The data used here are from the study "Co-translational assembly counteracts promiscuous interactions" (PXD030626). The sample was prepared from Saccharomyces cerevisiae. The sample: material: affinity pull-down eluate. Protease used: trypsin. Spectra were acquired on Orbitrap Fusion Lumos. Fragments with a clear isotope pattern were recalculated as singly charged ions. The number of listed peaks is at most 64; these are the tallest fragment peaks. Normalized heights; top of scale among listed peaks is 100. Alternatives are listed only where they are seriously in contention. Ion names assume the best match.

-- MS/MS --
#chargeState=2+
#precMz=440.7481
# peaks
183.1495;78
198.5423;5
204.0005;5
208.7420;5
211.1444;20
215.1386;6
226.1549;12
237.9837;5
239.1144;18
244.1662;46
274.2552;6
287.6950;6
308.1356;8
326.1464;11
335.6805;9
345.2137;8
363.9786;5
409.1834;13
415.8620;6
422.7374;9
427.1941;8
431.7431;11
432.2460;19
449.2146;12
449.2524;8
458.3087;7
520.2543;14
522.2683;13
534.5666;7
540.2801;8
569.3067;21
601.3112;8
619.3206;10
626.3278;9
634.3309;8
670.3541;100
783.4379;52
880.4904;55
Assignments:
y(2): 244.1662
y(3): 345.2137
y(4): 432.2460
y(5): 569.3067
y(6): 670.3541
y(6)^2+: 335.6805
y(7): 783.4379
b(2): 211.1444
b(4): 449.2524
y(2)-H2O: 226.1549
b(6)-H2O: 619.3206
a(2): 183.1495
prec-H2O^2+: 431.7431
prec: 880.4904
int. LT: 215.1386
int. TH: 239.1144
int. THS-H2O: 308.1356
int. THS: 326.1464
int. THST: 427.1941
Sequences that fit:
1. PLTHSTPK: 0.99
PTMs: none; Theoretical neutral mass: 879.4814 Da; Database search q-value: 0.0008; Specificity: one end was not made by the enzyme; Order not fixed by the main ion series: P7-K8